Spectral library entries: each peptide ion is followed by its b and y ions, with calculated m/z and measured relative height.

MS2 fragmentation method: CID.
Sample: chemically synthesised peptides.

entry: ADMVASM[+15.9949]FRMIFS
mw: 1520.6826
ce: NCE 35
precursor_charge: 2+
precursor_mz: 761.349
peak_mz: [253.118,318.112,366.202,400.710,417.180,488.217,497.243,513.231,575.249,578.751,602.796,635.293,653.344,668.317,708.827,722.285,725.830,800.412,869.353,947.448,1025.454,1034.480,1105.517,1156.495,1204.585,1269.579]
rel_int: [13,2,2,1,2,3,4,6,2,20,3,51,9,2,100,9,5,10,5,3,13,7,10,16,1,67]
assignment: ["y2","b3","y3","y6^2","b4","b5","y4","b9^2","b6","b10^2","y10^2","b11^2","y5","y11^2","b12^2","b7","y12^2","y6","b8","y7","b9","y8","y9","b10","y10","b11"]

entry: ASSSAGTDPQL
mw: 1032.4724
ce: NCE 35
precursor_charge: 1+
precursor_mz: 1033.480
peak_mz: [357.213,404.178,461.199,472.240,562.247,573.288,630.309,677.274,701.346,788.378,875.411,902.385,962.443]
rel_int: [36,4,1,13,4,3,17,100,23,14,15,46,2]
assignment: ["y3","b5","b6","y4","b7","y5","y6","b8","y7","y8","y9","b10","y10"]

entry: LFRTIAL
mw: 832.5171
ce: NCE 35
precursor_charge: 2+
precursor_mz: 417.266
peak_mz: [132.102,203.139,261.160,316.223,351.719,360.724,518.309,573.372,631.393,702.430,720.440]
rel_int: [25,37,9,3,25,2,5,34,71,100,11]
assignment: ["y1","y2","b2","y3","b6^2","y6^2","b4","y5","b5","b6","y6"]

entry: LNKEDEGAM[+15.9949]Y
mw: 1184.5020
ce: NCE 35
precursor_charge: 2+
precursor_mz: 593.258
peak_mz: [182.081,228.134,329.117,356.229,393.685,400.154,429.204,457.175,479.695,485.272,502.721,536.716,586.218,600.299,701.245,729.341,786.363,830.287,857.400,958.382,1004.435,1072.425]
rel_int: [13,16,57,8,3,8,6,38,4,52,100,5,10,20,19,59,9,17,70,43,28,11]
assignment: ["y1","b2","y2","b3","b7^2","y3","b8^2","y4","y8^2","b4","b9^2","y9^2","y5","b5","y6","b6","b7","y7","b8","y8","b9","y9"]

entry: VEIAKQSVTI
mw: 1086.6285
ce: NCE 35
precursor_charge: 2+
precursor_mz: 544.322
peak_mz: [229.118,233.150,332.218,342.202,413.239,419.250,428.250,430.266,478.774,494.787,669.393,675.404,746.441,756.425,855.493,859.525,956.541,988.567]
rel_int: [40,56,4,16,20,5,3,33,64,2,6,19,43,11,100,69,15,1]
assignment: ["b2","y2","y3","b3","b4","y4","b8^2","y8^2","b9^2","y9^2","b6","y6","y7","b7","b8","y8","b9","y9"]

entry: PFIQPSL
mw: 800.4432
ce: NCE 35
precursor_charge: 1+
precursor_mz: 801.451
peak_mz: [245.128,316.187,358.213,444.245,486.271,557.329,583.324,670.356]
rel_int: [17,12,19,8,100,2,7,11]
assignment: ["b2","y3","b3","y4","b4","y5","b5","b6"]

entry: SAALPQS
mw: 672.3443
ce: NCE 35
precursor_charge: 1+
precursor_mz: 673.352
peak_mz: [331.161,343.198,440.250,444.245,515.282,568.309]
rel_int: [100,1,2,5,3,7]
assignment: ["y3","b4","b5","y4","y5","b6"]

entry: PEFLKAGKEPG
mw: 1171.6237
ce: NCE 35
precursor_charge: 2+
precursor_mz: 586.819
peak_mz: [173.092,227.103,302.135,343.697,372.208,374.171,400.237,430.230,436.255,473.771,487.255,500.777,538.293,549.303,558.288,615.350,686.387,743.409,799.467,871.504,946.536,1000.546,1075.578]
rel_int: [28,24,7,3,2,31,2,6,7,49,39,31,18,27,40,17,62,9,22,40,49,100,6]
assignment: ["y2","b2","y3","b6^2","b7^2","b3","y8^2","y4","b8^2","y9^2","b4","b9^2","y10^2","b10^2","y6","b5","b6","b7","y8","b8","y9","b9","y10"]

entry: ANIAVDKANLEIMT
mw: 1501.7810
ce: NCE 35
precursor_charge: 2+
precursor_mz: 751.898
peak_mz: [251.106,299.171,356.703,364.190,370.208,460.250,469.277,493.233,505.785,567.297,570.306,584.304,602.816,606.317,626.848,692.369,712.399,716.379,720.360,783.436,791.397,897.479,919.492,1010.563,1034.519,1133.587,1139.605,1204.624,1252.690,1383.730]
rel_int: [9,1,1,5,3,1,5,10,2,2,16,4,1,7,100,86,13,6,19,7,2,8,3,25,9,5,30,2,40,1]
assignment: ["y2","b3","b7^2","y3","b4","y8^2","b5","y4","b10^2","y10^2","b11^2","b6","y11^2","y5","b12^2","b13^2","b7","y13^2","y6","b8","y7","b9","y8","b10","y9","y10","b11","y11","b12","b13"]

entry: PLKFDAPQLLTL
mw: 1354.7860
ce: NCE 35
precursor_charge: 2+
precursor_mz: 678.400
peak_mz: [211.144,233.150,336.689,339.239,346.234,385.216,449.245,459.318,486.307,505.787,562.329,573.332,587.376,601.334,612.853,629.874,672.372,684.429,755.466,769.424,870.493,897.483,1010.567,1017.562,1123.651,1145.656,1224.699,1258.741]
rel_int: [5,18,2,34,6,2,6,6,7,36,93,10,6,50,100,15,24,16,35,6,5,17,40,13,61,13,1,2]
assignment: ["b2","y2","b6^2","b3","y3","b7^2","b8^2","y4","b4","b9^2","b10^2","y10^2","y5","b5","b11^2","y11^2","b6","y6","y7","b7","y8","b8","b9","y9","b10","y10","b11","y11"]

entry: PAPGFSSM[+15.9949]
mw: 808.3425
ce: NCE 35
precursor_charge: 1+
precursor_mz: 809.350
peak_mz: [470.240,557.272,641.260,644.304,712.297]
rel_int: [4,3,100,5,2]
assignment: ["b5","b6","y6","b7","y7"]